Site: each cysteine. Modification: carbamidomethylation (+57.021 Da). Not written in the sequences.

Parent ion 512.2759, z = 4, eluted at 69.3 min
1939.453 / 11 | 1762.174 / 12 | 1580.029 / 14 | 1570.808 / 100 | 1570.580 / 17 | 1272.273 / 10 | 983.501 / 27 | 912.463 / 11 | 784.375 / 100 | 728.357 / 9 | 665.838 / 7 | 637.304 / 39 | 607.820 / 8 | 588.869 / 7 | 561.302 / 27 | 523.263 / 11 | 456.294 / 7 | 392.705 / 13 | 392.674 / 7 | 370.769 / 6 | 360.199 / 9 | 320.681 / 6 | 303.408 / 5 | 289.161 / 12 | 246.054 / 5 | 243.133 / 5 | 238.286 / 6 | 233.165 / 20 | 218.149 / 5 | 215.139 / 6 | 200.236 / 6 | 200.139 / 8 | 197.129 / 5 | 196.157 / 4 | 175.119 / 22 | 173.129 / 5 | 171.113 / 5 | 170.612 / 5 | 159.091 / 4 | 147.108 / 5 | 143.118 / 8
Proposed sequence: VAKDFIELFAKFNYANR [very strong]
Monoisotopic mass: 2045.0734 Da | Mass error: +0.5 ppm | Matched intensity: 49% | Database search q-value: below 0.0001 | Taxon: Schistosoma mansoni
Peak annotations: 143.12 a2, 171.11 b2, 175.12 y1, 200.14 internal AK, 215.14 internal IE-CO, 243.13 internal IE, 289.16 y2, 360.20 y3, 523.26 y4, 561.30 b5, 637.30 y5, 784.38 y6, 912.46 y7, 983.50 y8

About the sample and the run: Sampled organism(s): Schistosoma mansoni. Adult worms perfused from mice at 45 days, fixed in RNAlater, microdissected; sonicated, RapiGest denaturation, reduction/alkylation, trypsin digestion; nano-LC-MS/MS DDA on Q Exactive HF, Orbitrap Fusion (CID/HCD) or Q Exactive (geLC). Sample conditions: material: esophageal fragment; time: adult, 45 days after mouse infection. Protease used: trypsin.